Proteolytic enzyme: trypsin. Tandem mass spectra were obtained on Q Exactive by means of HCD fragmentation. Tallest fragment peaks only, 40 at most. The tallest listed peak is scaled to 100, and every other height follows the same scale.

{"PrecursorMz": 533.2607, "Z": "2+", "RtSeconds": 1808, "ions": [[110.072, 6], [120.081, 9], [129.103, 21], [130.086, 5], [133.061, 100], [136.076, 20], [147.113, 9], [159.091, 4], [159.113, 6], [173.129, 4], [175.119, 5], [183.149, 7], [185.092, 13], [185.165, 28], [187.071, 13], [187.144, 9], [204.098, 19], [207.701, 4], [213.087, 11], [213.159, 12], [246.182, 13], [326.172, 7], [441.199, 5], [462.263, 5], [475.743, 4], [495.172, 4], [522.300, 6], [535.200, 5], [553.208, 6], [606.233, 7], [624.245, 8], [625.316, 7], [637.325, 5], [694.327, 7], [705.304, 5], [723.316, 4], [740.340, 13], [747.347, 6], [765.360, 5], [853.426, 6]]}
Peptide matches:
1. DPLDYTDVK - firm
Molecular formula: C47H72N10O18
Calculated monoisotopic mass: 1064.5026 Da
Precursor error: +4.0 ppm
Cleavages seen: 8 of 8
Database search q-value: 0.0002
Peak annotations: 129.103 = y1-H2O | 136.076 = immonium Y | 185.092 = a2 | 740.340 = y6 | 246.182 = y2 | 213.087 = b2 | 147.113 = y1 | 326.172 = b3 | 625.316 = y5 | 853.426 = y7 | 705.304 = b6 | 462.263 = y4 | 130.086 = y1-NH3 | 441.199 = b4 | 495.172 = internal DYTD | 475.743 = y8 2+ | 723.316 = y6-NH3